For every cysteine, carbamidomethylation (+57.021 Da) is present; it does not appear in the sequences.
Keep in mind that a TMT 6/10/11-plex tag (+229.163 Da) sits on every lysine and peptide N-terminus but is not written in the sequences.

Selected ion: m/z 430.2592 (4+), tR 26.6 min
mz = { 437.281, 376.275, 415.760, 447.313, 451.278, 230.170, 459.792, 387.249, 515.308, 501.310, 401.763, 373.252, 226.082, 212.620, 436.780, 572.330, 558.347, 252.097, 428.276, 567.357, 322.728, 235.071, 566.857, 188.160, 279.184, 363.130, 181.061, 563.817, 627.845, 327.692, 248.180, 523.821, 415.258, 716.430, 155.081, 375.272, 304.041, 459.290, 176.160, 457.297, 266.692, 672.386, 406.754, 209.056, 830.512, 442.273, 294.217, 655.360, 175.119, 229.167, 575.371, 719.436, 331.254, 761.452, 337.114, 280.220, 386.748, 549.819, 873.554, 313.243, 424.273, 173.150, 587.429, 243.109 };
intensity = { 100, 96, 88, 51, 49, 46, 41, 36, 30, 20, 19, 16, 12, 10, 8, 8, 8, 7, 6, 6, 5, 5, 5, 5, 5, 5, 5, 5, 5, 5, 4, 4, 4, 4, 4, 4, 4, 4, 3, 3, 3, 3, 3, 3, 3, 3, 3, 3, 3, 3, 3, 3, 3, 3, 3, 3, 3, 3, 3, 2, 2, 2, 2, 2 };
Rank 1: KGEGAQNQAK (confidence 99%)
Modifications: only the fixed ones
Elemental formula: C65[13C]12H131N18[15N]3O22
Theoretical neutral mass: 1717.0091 Da
Precursor mass error: -0.8 ppm
Cleavages seen: 9 of 9
Species: Mus musculus
Order not shown by the fragments: none
Assigned peaks:
* 376.275 = y1+
* 447.313 = y2+
* 575.371 = y3+
* 587.429 = b1+
* 294.217 = b1++
* 322.728 = b2++
* 387.249 = b3++
* 830.512 = b4+
* 415.760 = b4++
* 451.278 = b5++
* 515.308 = b6++
* 572.330 = b7++
* 558.347 = y3-NH3+
* 672.386 = y4-NH3+
* 406.754 = b4-H2O++
* 442.273 = b5-H2O++
* 563.817 = b7-NH3++
* 627.845 = b8-NH3++
* 243.109 = int(QN)
* 230.170 = whole tag

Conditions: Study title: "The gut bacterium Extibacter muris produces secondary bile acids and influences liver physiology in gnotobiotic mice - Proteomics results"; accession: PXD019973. Sample source (organism): Mus musculus. Experimental condition: material: liver. Digestion was done with trypsin. The instrument in this experiment was Q Exactive HF.